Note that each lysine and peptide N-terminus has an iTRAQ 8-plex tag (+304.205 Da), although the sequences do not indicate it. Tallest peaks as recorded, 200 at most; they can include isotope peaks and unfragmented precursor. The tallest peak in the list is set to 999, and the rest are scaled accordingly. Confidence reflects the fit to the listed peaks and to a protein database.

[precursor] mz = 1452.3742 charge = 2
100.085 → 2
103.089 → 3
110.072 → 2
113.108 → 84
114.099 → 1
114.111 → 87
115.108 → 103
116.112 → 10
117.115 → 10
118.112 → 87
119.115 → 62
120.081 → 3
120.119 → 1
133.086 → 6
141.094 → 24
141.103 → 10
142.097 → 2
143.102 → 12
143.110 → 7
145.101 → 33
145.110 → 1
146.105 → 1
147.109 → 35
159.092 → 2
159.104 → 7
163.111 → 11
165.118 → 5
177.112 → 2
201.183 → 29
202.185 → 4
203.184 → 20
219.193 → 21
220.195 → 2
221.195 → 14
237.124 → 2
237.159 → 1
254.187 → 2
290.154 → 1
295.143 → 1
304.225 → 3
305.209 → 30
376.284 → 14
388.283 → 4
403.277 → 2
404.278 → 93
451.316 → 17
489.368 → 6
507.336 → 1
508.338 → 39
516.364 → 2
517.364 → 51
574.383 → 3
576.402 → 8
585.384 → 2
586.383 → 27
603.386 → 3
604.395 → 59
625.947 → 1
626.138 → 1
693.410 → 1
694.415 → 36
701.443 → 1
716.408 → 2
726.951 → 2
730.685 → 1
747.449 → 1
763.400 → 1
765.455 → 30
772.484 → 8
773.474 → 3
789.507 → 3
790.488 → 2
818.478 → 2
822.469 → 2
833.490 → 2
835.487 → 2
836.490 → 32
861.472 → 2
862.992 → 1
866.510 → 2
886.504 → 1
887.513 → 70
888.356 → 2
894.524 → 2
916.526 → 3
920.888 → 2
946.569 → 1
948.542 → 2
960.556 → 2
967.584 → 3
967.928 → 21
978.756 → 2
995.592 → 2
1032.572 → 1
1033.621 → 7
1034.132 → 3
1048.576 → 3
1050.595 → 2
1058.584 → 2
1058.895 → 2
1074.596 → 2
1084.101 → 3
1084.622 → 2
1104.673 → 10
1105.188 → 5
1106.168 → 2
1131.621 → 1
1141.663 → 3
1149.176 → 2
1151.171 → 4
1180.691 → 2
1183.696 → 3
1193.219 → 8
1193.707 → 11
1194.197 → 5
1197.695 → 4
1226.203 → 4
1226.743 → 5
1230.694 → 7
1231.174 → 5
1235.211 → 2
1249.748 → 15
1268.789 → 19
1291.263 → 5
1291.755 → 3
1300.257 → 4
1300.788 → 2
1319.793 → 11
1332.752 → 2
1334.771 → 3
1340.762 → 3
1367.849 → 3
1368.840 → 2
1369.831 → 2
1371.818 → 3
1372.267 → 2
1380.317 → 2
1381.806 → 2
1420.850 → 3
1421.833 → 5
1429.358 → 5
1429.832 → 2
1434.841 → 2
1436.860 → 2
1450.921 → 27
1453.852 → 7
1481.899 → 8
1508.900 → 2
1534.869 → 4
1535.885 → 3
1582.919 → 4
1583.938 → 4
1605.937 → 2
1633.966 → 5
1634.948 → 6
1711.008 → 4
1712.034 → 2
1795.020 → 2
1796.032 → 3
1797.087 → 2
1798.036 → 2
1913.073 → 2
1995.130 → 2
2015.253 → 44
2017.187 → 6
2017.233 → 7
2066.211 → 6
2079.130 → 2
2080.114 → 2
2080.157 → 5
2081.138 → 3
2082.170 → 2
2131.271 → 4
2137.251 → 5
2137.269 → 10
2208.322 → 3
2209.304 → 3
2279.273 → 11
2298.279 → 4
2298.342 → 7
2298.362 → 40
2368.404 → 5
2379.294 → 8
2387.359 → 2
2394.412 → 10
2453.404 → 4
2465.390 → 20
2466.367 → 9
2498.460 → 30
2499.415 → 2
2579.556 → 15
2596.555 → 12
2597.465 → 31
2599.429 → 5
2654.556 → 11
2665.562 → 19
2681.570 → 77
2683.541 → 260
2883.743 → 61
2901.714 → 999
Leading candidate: VLSPADKTNVKAAWGK via the M+2 peak, almost certain, 99%
Modifications: only the fixed ones
Chemical formula: C104[13C]28H221N33[15N]4O34
Calculated monoisotopic mass: 2900.7522 Da
Share of listed intensity explained: 34%
Observed mass: 2902.734 Da (M+2 peak)
Identified fragments:
115.11  reporter ion
404.28  b1
118.11  reporter ion
114.11  reporter ion
113.11  reporter ion
887.51  b6
119.12  reporter ion
604.40  b3
517.36  b2
2015.25  y10
2298.36  y13
508.34  y2
694.42  y3
836.49  y5
765.46  y4
2498.46  y15
305.21  tag ion
586.38  b3-H2O
1268.79  y6
451.32  y1
1249.75  y15++
376.28  a1
116.11  reporter ion
1104.67  b13++
2394.41  b14
117.12  reporter ion
1481.90  y8
772.48  b5
576.40  a3
489.37  a2
1633.97  b10
1420.85  b8
1367.85  y7
2208.32  b13
159.09  imm(W)
701.44  b4
120.12  reporter ion

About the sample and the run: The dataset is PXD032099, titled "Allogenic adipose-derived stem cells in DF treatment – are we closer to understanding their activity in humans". Species sampled: Homo sapiens. Recorded for this sample: material: wound scraping; clinical group: neuropathic diabetic foot ulcer. Digest: trypsin. Spectrometer: Q Exactive. Fragment peaks have been charge-reduced to 1+ wherever their charge could be determined.